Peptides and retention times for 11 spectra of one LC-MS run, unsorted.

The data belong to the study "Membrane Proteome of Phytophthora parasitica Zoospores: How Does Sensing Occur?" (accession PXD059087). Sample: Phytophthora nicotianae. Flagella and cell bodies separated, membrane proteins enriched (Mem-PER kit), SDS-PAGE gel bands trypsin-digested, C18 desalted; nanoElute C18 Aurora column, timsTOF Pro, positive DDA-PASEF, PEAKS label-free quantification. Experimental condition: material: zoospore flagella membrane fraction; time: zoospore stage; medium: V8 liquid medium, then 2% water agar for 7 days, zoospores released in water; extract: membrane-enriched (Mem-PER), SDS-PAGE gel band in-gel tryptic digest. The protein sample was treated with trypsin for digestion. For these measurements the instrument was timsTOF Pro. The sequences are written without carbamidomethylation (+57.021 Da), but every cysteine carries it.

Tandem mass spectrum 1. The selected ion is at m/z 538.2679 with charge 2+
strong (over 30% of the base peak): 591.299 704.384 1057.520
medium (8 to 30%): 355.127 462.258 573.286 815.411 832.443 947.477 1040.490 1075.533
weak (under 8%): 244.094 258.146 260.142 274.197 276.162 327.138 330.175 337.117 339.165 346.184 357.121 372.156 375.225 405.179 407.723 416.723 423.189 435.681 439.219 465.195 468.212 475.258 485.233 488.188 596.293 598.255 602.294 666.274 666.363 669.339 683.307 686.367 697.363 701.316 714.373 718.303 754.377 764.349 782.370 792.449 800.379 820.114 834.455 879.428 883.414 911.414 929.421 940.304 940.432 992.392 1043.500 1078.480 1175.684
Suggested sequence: QN[+0.9840]QLESVEK
Est. probability: 95%
Other possibilities: n/a
Labelled peaks: b2 at 244.094, y2-H2O at 258.146, b3-NH3 at 355.127, b3 at 372.156, y3 at 375.225, y7-H2O(2+) at 407.723, y7(2+) at 416.723, y4 at 462.258, b4-NH3 at 468.212, b4 at 485.233, y5-H2O at 573.286, y5 at 591.299, b6-H2O at 683.307, y6-H2O at 686.367, b6 at 701.316, y6 at 704.384, b7-H2O at 782.370, b7 at 800.379, y7-NH3 at 815.411, y7 at 832.443, b8-H2O at 911.414, b8 at 929.421, y8 at 947.477, prec at 1075.533
RT: 10.1 min

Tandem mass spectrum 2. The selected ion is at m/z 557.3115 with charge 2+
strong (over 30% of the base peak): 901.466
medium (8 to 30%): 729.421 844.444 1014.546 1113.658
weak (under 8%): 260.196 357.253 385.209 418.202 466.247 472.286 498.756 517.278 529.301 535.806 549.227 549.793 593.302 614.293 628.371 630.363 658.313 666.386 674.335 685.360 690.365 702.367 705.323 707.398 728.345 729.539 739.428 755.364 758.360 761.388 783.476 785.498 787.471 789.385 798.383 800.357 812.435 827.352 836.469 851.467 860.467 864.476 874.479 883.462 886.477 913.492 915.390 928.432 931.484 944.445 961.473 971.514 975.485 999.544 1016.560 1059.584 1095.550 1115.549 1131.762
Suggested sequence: VIGDTVGDPLK
Est. probability: 99%
Other possibilities: n/a
Labelled peaks: y2 at 260.196, y3 at 357.253, b4 at 385.209, y4 at 472.286, y5 at 529.301, y6 at 628.371, y7 at 729.421, y8 at 844.444, y9-H2O at 883.462, y9 at 901.466, y10 at 1014.546
RT: 22.5 min

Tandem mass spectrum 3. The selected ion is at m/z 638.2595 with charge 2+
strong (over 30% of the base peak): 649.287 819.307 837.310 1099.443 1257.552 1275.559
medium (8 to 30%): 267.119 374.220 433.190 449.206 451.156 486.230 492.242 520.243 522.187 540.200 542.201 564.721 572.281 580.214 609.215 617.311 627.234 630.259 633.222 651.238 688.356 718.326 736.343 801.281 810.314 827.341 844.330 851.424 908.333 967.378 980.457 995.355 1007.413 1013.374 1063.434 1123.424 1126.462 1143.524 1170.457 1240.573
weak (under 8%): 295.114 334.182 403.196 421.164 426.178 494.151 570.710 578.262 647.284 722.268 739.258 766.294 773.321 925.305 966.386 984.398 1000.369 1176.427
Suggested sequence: VYADAESTM[+15.9949]DAS
Est. probability: 99%
Other possibilities: n/a
Labelled peaks: b3 at 334.182, b4 at 449.206, b5 at 520.243, y5-H2O at 522.187, y5 at 540.200, y6-H2O at 609.215, y6 at 627.234, b6 at 649.287, b9-H2O at 966.386, b9 at 984.398, y10-H2O at 995.355, y10 at 1013.374, b10 at 1099.443, b11 at 1170.457, y11 at 1176.427
RT: 11.6 min

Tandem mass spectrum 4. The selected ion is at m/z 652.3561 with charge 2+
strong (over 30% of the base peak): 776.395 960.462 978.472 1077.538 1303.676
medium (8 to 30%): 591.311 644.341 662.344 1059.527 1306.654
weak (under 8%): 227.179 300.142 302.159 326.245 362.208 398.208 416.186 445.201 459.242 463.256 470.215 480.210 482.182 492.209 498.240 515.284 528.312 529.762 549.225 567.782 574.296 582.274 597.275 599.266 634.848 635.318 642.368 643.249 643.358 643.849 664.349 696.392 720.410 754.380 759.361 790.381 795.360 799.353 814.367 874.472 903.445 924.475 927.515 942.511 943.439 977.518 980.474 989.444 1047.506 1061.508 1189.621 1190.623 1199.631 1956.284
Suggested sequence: LIVW[+15.9949]NAQTTNK
Est. probability: 90%
Other possibilities: n/a
Labelled peaks: b2 at 227.179, b3 at 326.245, y3 at 362.208, y4 at 463.256, b4 at 528.312, y5-NH3 at 574.296, y5 at 591.311, b5 at 642.368, prec-H2O(2+) at 643.358, prec-NH3(2+) at 643.849, y6-H2O at 644.341, y6 at 662.344, y7-NH3 at 759.361, y7 at 776.395, b8 at 942.511, y8-H2O at 960.462, y8 at 978.472, y9-H2O at 1059.527, y9 at 1077.538, y10 at 1190.623
RT: 13.5 min

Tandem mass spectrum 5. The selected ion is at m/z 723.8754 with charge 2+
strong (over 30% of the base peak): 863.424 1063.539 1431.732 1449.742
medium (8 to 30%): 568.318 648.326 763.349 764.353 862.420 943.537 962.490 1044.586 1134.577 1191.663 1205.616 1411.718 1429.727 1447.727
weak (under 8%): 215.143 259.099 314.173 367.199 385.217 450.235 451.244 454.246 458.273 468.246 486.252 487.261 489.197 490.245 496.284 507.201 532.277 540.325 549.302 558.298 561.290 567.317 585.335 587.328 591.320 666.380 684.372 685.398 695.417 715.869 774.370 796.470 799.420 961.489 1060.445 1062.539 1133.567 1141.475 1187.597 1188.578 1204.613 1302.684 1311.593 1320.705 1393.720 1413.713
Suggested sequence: EIAATVVDSADDIK
Est. probability: 99%
Other possibilities: n/a
Labelled peaks: a2 at 215.143, b3 at 314.173, b4-H2O at 367.199, b4 at 385.217, b5-H2O at 468.246, b5 at 486.252, y4 at 490.245, y5 at 561.290, b6-H2O at 567.317, b6 at 585.335, y6 at 648.326, b7-H2O at 666.380, y7 at 763.349, b8 at 799.420, y8 at 862.420, y9 at 961.489, y10 at 1062.539, y11 at 1133.567, y12-NH3 at 1187.597, y12 at 1204.613
RT: 26.3 min

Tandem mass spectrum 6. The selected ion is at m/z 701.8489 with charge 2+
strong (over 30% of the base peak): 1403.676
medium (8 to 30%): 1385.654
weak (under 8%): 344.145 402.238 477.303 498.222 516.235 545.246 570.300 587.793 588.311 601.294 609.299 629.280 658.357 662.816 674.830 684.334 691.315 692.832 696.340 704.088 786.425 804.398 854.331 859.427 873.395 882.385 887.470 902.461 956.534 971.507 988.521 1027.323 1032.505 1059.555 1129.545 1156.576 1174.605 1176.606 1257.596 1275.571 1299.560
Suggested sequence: DLDATTQQQLNR
Est. probability: 99%
Other possibilities: n/a
Labelled peaks: b3 at 344.145, y3 at 402.238, b5-H2O at 498.222, b5 at 516.235, y10(2+) at 587.793, y5 at 658.357, prec-H2O(2+) at 692.832, y6 at 786.425, b8 at 873.395, y7 at 887.470, y8-NH3 at 971.507, y8 at 988.521, y9 at 1059.555, y10-H2O at 1156.576
RT: 14.7 min

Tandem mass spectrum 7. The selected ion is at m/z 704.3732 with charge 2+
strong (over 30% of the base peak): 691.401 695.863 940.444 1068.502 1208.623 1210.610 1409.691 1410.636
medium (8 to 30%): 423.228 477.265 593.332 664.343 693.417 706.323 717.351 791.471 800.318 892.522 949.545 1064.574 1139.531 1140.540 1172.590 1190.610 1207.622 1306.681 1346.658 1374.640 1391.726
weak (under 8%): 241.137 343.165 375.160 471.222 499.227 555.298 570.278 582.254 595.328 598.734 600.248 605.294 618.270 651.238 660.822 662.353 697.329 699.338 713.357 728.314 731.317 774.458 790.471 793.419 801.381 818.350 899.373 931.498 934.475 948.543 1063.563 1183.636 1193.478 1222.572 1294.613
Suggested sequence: TVGSDGTVTLSTAAK
Est. probability: 99%
Other possibilities: n/a
Labelled peaks: y5 at 477.265, b7 at 618.270, y7 at 691.401, prec-NH3(2+) at 695.863, b8-H2O at 699.338, b8 at 717.351, y8 at 790.471, y10-NH3 at 931.498, y10 at 948.543, y11 at 1063.563, b13-H2O at 1172.590, b13 at 1190.610, y13 at 1207.622, y14 at 1306.681
RT: 15.8 min

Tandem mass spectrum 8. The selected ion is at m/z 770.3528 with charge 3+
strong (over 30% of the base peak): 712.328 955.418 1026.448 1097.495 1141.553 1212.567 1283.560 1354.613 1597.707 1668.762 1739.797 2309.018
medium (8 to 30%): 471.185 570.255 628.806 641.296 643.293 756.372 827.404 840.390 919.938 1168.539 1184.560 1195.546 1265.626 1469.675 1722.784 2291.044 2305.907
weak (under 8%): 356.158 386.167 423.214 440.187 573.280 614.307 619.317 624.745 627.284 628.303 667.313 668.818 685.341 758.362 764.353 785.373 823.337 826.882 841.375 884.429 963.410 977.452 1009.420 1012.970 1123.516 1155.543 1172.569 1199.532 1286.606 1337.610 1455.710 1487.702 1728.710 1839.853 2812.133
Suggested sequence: QDRVDAAAQADAAADQAAVDAHE
Est. probability: 99%
Other possibilities: n/a
Labelled peaks: y3 at 356.158, int AQAD at 386.167, y4 at 471.185, y5 at 570.255, y6 at 641.296, b6-H2O at 667.313, b14-H2O(2+) at 668.818, y7 at 712.328, b7 at 756.372, prec-H2O(3+) at 764.353, b8 at 827.404, y8 at 840.390, b19(2+) at 919.938, y9 at 955.418, b20(2+) at 977.452, y10-NH3 at 1009.420, b21(2+) at 1012.970, y10 at 1026.448, y11 at 1097.495, b11-H2O at 1123.516, y12 at 1168.539, b12-NH3 at 1195.546, b12 at 1212.567, y13 at 1283.560, b14-NH3 at 1337.610, b15 at 1469.675, b16 at 1597.707, b17 at 1668.762, b18-NH3 at 1722.784, b18 at 1739.797
RT: 20.3 min

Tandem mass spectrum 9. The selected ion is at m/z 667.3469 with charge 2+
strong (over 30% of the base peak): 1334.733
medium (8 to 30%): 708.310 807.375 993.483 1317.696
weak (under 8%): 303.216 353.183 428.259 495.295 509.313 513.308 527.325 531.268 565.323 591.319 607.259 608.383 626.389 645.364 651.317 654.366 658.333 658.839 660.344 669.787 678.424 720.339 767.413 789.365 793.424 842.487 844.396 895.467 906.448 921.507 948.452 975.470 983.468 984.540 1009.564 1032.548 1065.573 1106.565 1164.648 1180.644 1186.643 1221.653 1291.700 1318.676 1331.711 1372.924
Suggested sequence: VGALSVVTDSKEE
Est. probability: 99%
Other possibilities: n/a
Labelled peaks: b5 at 428.259, b6-H2O at 509.313, b6 at 527.325, y5 at 607.259, b7-H2O at 608.383, b7 at 626.389, prec-NH3(2+) at 658.839, y6 at 708.310, y7-H2O at 789.365, y7 at 807.375, y8 at 906.448, y9-H2O at 975.470, y9 at 993.483, y10 at 1106.565, b12 at 1186.643
RT: 20.9 min

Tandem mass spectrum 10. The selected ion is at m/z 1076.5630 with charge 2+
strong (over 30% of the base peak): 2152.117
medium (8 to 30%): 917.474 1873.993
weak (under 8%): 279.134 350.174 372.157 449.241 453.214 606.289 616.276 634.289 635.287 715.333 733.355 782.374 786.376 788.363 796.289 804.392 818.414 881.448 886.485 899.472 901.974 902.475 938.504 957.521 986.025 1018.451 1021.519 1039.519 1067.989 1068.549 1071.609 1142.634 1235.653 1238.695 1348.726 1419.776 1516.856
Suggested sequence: EQNVYVALPVHPEVQVAPY
Est. probability: 99%
Other possibilities: n/a
Labelled peaks: y2 at 279.134, y3 at 350.174, b3 at 372.157, y4 at 449.241, b4-H2O at 453.214, a5 at 606.289, b5-H2O at 616.276, b5 at 634.289, b6-H2O at 715.333, b6 at 733.355, b7-H2O at 786.376, b7 at 804.392, b8-H2O at 899.472, b16(2+) at 901.974, y8 at 902.475, b8 at 917.474, b18(2+) at 986.025, y9-H2O at 1021.519, y9 at 1039.519, y11 at 1235.653, y12 at 1348.726, y13 at 1419.776, b17 at 1873.993, prec at 2152.117
RT: 35.1 min

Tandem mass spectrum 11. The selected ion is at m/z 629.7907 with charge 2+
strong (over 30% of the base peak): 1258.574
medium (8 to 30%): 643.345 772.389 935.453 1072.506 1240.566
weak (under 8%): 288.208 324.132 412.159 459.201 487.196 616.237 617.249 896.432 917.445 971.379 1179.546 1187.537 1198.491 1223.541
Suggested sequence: ADHYEPEEIR
Est. probability: 99%
Other possibilities: n/a
Labelled peaks: y2 at 288.208, b3 at 324.132, a4 at 459.201, b4 at 487.196, b5 at 616.237, y5 at 643.345, y6 at 772.389, y7-H2O at 917.445, y7 at 935.453, b8 at 971.379, y8 at 1072.506, y9 at 1187.537, prec at 1258.574
RT: 16.1 min